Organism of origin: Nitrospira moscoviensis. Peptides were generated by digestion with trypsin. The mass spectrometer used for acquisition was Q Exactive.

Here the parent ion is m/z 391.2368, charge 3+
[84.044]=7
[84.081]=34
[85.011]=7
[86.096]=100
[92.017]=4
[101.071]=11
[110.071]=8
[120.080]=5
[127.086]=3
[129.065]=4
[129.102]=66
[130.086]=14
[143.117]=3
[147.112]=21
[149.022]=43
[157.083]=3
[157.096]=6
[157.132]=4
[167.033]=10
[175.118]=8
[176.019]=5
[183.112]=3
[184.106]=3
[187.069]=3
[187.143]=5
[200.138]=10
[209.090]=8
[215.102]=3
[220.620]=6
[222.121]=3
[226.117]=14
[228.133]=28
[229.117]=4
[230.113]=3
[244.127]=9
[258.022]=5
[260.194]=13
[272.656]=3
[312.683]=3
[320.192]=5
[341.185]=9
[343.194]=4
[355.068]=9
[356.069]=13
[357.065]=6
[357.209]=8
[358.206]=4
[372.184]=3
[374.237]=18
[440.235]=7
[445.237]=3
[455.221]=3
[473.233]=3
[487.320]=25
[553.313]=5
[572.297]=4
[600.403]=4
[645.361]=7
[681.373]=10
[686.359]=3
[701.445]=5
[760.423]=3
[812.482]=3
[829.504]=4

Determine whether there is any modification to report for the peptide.
Negative.

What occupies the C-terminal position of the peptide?
Lysine (K).

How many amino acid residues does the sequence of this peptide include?
Number of residues: 10.

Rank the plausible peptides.
VDKQTIINIK, probability 99%

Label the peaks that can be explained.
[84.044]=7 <imm(Q-NH3)>
[84.081]=34 <imm(K-NH3)>
[85.011]=7 <?>
[86.096]=100 <imm(L/I)>
[92.017]=4 <?>
[101.071]=11 <imm(Q)>
[110.071]=8 <?>
[120.080]=5 <?>
[127.086]=3 <?>
[129.065]=4 <?>
[129.102]=66 <y1-H2O>
[130.086]=14 <y1-NH3>
[143.117]=3 <?>
[147.112]=21 <y1>
[149.022]=43 <?>
[157.083]=3 <?>
[157.096]=6 <?>
[157.132]=4 <?>
[167.033]=10 <?>
[175.118]=8 <?>
[176.019]=5 <?>
[183.112]=3 <?>
[184.106]=3 <?>
[187.069]=3 <?>
[187.143]=5 <?>
[200.138]=10 <?>
[209.090]=8 <?>
[215.102]=3 <b2>
[220.620]=6 <?>
[222.121]=3 <?>
[226.117]=14 <?>
[228.133]=28 <?>
[229.117]=4 <?>
[230.113]=3 <?>
[244.127]=9 <?>
[258.022]=5 <?>
[260.194]=13 <y2>
[272.656]=3 <?>
[312.683]=3 <?>
[320.192]=5 <?>
[341.185]=9 <?>
[343.194]=4 <b3>
[355.068]=9 <?>
[356.069]=13 <?>
[357.065]=6 <?>
[357.209]=8 <y3-NH3>
[358.206]=4 <KQT internal>
[372.184]=3 <DKQ internal>
[374.237]=18 <y3>
[440.235]=7 <?>
[445.237]=3 <?>
[455.221]=3 <?>
[473.233]=3 <DKQT internal>
[487.320]=25 <y4>
[553.313]=5 <?>
[572.297]=4 <b5>
[600.403]=4 <y5>
[645.361]=7 <?>
[681.373]=10 <?>
[686.359]=3 <?>
[701.445]=5 <y6>
[760.423]=3 <?>
[812.482]=3 <y7-NH3>
[829.504]=4 <y7>